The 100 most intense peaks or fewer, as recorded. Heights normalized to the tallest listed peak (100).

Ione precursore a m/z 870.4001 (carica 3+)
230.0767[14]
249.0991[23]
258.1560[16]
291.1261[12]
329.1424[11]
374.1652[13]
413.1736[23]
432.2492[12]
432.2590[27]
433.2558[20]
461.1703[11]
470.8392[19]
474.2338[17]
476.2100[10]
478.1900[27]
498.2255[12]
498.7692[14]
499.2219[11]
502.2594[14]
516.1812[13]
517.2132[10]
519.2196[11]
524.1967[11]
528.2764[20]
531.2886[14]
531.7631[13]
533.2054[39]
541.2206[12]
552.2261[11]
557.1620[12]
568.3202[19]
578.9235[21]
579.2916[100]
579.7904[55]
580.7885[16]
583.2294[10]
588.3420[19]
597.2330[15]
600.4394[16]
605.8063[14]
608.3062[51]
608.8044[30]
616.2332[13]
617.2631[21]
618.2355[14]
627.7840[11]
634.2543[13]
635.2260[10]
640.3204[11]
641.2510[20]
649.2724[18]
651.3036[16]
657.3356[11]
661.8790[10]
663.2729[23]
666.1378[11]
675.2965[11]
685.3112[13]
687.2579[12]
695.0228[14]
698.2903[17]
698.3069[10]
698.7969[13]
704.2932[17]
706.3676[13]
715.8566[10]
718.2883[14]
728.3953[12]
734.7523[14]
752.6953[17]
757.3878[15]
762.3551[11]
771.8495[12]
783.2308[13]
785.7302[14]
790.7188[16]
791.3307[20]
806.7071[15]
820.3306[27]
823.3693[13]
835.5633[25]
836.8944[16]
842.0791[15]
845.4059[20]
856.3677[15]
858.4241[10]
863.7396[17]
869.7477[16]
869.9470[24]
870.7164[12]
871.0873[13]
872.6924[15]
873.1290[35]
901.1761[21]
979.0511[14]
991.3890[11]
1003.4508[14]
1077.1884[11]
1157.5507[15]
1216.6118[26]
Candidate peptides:
1) ASDQMTGQTFNDVGPLDDEGVTRVG (prob. 0.75)
2) another sequence or form (prob. 0.25)
Observed mass: 2608.178 Da
Peak labels: 432.2590 -> y4+, 588.3420 -> y6+, 474.2338 -> y9++, 579.2916 -> y11++, 657.3356 -> y13++, 845.4059 -> y16++, 533.2054 -> b5+, 634.2543 -> b6+, 836.8944 -> y16-NH3++, 516.1812 -> b5-NH3+, 616.2332 -> b6-H2O+, 579.7904 -> y11++ isotope

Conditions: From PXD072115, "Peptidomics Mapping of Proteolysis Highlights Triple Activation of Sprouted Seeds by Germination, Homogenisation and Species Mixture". MS used: timsTOF Pro.